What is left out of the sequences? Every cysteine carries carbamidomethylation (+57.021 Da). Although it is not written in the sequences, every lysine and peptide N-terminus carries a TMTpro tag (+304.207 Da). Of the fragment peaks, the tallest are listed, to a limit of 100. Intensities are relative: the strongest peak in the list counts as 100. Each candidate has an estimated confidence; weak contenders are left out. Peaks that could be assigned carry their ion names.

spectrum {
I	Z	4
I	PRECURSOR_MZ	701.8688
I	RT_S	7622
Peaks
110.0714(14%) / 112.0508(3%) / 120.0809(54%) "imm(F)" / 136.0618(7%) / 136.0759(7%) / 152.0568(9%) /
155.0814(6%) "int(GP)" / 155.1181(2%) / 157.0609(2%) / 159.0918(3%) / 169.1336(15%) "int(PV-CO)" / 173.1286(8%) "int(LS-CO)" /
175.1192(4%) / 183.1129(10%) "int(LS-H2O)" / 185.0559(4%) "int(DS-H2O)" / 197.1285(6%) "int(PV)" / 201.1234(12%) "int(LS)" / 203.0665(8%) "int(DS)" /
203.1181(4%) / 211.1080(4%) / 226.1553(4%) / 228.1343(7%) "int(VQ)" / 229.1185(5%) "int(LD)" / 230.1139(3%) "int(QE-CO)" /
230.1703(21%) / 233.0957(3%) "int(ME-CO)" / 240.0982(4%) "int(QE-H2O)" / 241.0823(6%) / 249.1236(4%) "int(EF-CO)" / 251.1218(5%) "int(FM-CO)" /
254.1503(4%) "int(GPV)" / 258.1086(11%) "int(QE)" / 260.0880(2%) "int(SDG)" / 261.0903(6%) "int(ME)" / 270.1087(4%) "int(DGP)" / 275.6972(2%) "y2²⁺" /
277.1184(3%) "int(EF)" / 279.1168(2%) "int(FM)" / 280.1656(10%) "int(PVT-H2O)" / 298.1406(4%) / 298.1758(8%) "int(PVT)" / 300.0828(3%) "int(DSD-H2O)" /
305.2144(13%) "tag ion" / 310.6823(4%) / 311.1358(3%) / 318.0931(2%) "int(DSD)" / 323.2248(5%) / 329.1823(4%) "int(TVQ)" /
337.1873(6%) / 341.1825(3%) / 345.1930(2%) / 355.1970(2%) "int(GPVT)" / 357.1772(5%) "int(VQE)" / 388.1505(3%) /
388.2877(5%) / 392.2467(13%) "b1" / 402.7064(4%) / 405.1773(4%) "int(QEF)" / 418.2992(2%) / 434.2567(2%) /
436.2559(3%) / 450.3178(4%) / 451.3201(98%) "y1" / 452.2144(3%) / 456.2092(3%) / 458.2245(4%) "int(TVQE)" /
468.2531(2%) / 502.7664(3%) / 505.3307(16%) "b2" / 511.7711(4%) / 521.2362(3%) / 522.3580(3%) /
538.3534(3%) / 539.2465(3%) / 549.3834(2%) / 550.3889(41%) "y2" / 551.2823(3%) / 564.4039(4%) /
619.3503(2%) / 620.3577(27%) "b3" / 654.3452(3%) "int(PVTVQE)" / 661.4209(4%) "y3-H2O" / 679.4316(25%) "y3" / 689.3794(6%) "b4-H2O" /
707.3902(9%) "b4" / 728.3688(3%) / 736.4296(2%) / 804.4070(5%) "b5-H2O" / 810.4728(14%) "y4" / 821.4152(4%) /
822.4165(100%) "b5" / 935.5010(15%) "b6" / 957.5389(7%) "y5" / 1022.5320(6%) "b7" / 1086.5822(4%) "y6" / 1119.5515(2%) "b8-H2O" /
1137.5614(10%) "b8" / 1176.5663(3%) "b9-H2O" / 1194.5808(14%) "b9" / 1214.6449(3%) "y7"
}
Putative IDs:
1. SLDSDLSDGPVTVQEFMEVK | 99%
Elemental formula: C110[13C]14H200N24[15N]4O42S
Calculated monoisotopic mass: 2803.4447 Da
Mass error: +0.5 ppm
Share of listed intensity explained: 78%
Cleavages seen: 16 of 19
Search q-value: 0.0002
Protein's organism: Homo sapiens
Measured neutral mass: 2803.446 Da

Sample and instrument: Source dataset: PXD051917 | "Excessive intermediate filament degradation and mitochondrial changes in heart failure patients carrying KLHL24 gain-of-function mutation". Sample source (organism): Homo sapiens. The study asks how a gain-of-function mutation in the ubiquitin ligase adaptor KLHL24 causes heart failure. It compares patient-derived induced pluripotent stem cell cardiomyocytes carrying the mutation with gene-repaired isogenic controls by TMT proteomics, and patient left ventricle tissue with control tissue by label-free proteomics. Cardiomyocytes were lysed in SDS, reduced, alkylated, digested with trypsin, labelled with TMTpro, pooled and split into 20 high-pH fractions. FFPE heart tissue was digested label-free. Both were run on nanoLC C18 with Orbitrap Exploris 480 DDA. Enzyme used for proteolysis: trypsin. Fragmentation: HCD; instrument: Orbitrap Exploris 480.